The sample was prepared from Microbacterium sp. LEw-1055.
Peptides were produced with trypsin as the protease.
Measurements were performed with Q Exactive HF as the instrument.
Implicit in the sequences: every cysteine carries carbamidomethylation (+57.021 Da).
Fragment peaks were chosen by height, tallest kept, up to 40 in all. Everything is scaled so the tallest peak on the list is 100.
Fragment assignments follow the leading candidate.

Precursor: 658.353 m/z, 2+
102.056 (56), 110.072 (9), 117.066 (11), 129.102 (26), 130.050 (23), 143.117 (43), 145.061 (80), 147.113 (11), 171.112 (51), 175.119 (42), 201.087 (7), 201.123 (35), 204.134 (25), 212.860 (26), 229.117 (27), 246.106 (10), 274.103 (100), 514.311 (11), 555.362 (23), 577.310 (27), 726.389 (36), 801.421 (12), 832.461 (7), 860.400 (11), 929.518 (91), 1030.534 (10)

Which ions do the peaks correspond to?
* 147.11 = y1 +K
* 204.13 = y2 +G
* 832.46 = y7
* 929.52 = y8 +P
* 145.06 = b2 +SG
* 274.10 = b3 +E
* 129.10 = y1-H2O
* 117.07 = a2
* 246.11 = a3
* 514.31 = internal-PFLR
* 726.39 = internal-PFLRPD
* 102.06 = imm. E

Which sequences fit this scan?
SGELPFLRPDGK
Certainty: 0.99

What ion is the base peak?
What appears at m/z 274.103 is b3, namely the first 3 residues (SGE), charge 1+.

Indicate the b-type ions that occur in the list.
b2 and b3.